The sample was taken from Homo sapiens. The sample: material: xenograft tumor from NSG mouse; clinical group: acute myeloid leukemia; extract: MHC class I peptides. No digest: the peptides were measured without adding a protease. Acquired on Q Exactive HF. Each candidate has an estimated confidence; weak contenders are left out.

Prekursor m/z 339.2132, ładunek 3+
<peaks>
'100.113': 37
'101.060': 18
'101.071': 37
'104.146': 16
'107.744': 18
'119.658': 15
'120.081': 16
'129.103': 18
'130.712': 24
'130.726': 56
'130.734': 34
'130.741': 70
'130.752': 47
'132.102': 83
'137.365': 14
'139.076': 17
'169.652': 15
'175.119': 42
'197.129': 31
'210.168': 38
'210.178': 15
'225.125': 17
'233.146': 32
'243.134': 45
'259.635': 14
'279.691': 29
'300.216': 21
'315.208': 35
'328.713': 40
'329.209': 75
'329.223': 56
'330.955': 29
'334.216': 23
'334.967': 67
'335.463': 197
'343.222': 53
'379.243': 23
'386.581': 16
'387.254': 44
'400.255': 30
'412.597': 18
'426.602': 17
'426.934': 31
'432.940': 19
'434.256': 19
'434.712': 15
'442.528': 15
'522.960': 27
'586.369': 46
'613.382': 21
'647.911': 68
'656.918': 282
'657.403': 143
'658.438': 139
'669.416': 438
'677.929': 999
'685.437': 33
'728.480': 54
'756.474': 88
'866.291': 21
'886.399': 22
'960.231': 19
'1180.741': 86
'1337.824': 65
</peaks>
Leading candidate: KRTTVVAQL (strong)
Molecular formula: C44H82N14O13 | Calculated mass: 1014.6186 Da | Mass error: -0.8 ppm | Matched intensity: 12% | Bonds covered: 4 of 8 | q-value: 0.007 | From protein: Eukaryotic translation initiation factor 3 subunit E (EIF3E, P60228) | Organism: Homo sapiens | Neutral mass: 1014.618 Da
Peak assignments: 756.474 -> b7, 132.102 -> y1, 728.480 -> a7, 343.222 -> b6++, 586.369 -> b5, 243.134 -> y2-NH3, 101.071 -> imm. Q, 685.437 -> b6, 334.216 -> b6-H2O++, 434.256 -> b8-NH3++